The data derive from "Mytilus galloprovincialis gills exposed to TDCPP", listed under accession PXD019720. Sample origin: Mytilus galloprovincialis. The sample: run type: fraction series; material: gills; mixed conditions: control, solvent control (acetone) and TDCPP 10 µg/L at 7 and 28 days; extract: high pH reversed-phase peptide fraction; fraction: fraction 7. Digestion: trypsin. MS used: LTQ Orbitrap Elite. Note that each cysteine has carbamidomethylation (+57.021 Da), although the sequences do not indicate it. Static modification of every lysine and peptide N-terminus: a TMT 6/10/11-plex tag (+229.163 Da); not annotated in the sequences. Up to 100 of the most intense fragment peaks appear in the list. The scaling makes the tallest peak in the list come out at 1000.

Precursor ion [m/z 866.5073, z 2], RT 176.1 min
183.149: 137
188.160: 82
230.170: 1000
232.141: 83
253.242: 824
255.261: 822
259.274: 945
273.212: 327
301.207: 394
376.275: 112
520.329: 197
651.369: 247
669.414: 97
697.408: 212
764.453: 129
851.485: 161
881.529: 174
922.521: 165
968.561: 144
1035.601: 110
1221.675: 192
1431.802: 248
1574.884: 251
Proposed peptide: APIGELASIMGSK (almost certain)
Modifications: only the fixed ones; Elemental formula: C71[13C]8H136N16[15N]2O22S; Error: -0.3 ppm; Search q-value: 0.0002; Species: Mytilus galloprovincialis; Measured neutral mass: 1731.000 Da; Order taken from the database: P2-I3, G4-E5, G11-S12
Fragment annotation:
ion	m/z
whole tag	230.170
b1	301.207
a1	273.212
y12	1431.802
y4	651.369
b5	697.408
y3	520.329
y10	1221.675
b7	881.529
y7	922.521
y6	851.485
b8	968.561
y5	764.453
y1	376.275
y8	1035.601
a5	669.414